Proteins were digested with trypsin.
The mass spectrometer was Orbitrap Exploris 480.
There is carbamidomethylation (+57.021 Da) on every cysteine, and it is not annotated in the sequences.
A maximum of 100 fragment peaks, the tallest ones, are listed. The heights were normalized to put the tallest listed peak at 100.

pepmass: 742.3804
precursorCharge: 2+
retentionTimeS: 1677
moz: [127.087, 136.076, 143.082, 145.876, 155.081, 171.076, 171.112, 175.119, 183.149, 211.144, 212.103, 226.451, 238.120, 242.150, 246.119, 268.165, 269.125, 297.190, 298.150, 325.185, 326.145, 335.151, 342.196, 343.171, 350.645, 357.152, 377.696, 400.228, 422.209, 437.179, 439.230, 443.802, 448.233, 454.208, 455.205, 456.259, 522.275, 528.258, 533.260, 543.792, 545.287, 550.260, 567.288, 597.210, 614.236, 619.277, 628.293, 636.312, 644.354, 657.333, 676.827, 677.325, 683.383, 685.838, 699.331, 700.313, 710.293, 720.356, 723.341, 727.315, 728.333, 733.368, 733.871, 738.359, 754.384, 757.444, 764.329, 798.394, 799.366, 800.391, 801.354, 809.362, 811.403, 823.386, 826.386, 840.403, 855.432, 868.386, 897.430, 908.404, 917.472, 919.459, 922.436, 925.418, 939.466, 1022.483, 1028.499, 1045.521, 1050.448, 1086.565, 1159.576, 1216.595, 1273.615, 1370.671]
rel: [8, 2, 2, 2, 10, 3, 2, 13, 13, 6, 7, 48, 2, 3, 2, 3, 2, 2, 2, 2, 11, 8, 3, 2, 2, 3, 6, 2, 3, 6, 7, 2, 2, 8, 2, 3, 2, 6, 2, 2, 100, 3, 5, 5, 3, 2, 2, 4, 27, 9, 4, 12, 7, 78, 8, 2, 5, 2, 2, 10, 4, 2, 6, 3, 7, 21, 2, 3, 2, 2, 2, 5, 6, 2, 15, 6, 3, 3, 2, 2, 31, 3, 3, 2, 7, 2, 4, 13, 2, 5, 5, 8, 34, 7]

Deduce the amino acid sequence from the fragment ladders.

The neutral mass of the precursor (m/z 742.3804, 2+) is 1482.746 Da.

y series read C-terminus first; origin at water plus a proton (19.018):
y1 175.119: +156.101 = R
y2 335.151: +160.032 = C(+57.02)
y3 448.233: +113.082 = L/I
y4 545.287: +97.054 = P
y5 644.354: +99.067 = V
y6 757.444: +113.090 = L/I
y7 917.472: +160.028 = C(+57.02)
y8 1045.521: +128.049 = Q
y9 1159.576: +114.055 = N
y10 1216.595: +57.019 = G
y11 1273.615: +57.020 = G
y12 1370.671: +97.056 = P
Taking the last y ion from MH+ leaves 113.08 = L/I

b ladder (N-terminus first), start = proton (1.007):
b2 211.144: +210.137 = possibly L/I + P
b3 268.165: +57.021 = G
b4 325.185: +57.020 = G
b5 439.230: +114.045 = N
b6 567.288: +128.058 = Q
b7 727.315: +160.027 = C(+57.02)
b8 840.403: +113.088 = L/I
b9 939.466: +99.063 = V

For the matched peptide, LPGGNQCIVPICR, the calculated mass is 1482.744 Da. The mass differences alone cannot distinguish L from I.

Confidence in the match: near certain, 99%
Fragment matches: {"int(PG-CO)": 127.087, "int(PG)": 155.081, "y1+": 175.119, "a2+": 183.149, "b2+": 211.144, "int(PGG)": 212.103, "b3+": 268.165, "a4+": 297.190, "b4+": 325.185, "int(PGGN)": 326.145, "y2+": 335.151, "int(GGNQ)": 357.152, "b5-NH3+": 422.209, "b5+": 439.230, "y3+": 448.233, "int(PGGNQ)": 454.208, "y4-NH3+": 528.258, "y4+": 545.287, "b6-NH3+": 550.260, "b6+": 567.288, "int(PGGNQC)": 614.236, "y5+": 644.354, "y12-NH3++": 677.325, "y12++": 685.838, "b7-NH3+": 710.293, "b7+": 727.315, "p-H2O++": 733.368, "p-NH3++": 733.871, "y6+": 757.444, "b8-NH3+": 823.386, "b8+": 840.403, "y7+": 917.472, "b9-NH3+": 922.436, "b9+": 939.466, "y8-NH3+": 1028.499, "y8+": 1045.521, "y9+": 1159.576, "y10+": 1216.595, "y11+": 1273.615, "y12+": 1370.671}